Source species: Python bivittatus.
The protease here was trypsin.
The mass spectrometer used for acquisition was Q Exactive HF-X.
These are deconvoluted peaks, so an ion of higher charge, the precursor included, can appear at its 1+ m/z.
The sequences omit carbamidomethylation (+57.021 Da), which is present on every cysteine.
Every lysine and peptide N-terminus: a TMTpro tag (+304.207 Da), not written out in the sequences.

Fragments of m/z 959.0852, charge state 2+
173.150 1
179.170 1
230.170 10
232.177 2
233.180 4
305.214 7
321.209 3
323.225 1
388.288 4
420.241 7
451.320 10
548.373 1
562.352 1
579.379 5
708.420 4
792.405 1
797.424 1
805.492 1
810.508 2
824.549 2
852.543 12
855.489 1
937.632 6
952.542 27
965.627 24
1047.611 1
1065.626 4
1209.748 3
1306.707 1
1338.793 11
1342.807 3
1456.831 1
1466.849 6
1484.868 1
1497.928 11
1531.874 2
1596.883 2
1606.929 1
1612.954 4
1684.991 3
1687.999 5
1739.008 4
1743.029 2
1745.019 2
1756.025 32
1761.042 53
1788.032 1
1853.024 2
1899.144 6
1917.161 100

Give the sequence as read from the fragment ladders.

The precursor m/z of 959.0852 at charge 2+ translates to a neutral mass of 1916.156 Da.

The y ladder begins at 19.018 (water plus a proton) and is read from the C-terminus:
y1 451.320: +432.302 = K(+304.21)
y2 579.379: +128.059 = Q
y3 708.420: +129.041 = E
y4 855.489: +147.069 = F
y5 952.542: +97.053 = P
y6 1065.626: +113.084 = L/I
y7 1497.928: +432.302 = K(+304.21)
From the end of the y ladder to the whole peptide (MH+): 419.24 = D with the terminal +304.21

The b series goes from the N-terminus, and its starting value is a proton (1.007):
b1 420.241: +419.234 = D with the terminal +304.21
b2 852.543: +432.302 = K(+304.21)
b3 965.627: +113.084 = L/I
b5 1209.748: +244.121 = a mass that would fit F + P, or L/I + M
b6 1338.793: +129.045 = E
b7 1466.849: +128.056 = Q
What remains between the final b ion and the whole peptide (MH+, less water)? 432.30 = K(+304.21)

Peptide matched to the spectrum: DKLPFEQK, computed mass 1916.155 Da. Caveat: nothing in these steps tells L from I.

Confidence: 0.99
Fragment ions:
451.32 y1
579.38 y2
708.42 y3
855.49 y4
952.54 y5
1065.63 y6
1497.93 y7
420.24 b1
852.54 b2
965.63 b3
1209.75 b5
1338.79 b6
1466.85 b7
562.35 y2-17
1047.61 y6-18
824.55 a2
937.63 a3
1917.16 precursor
305.21 intact tag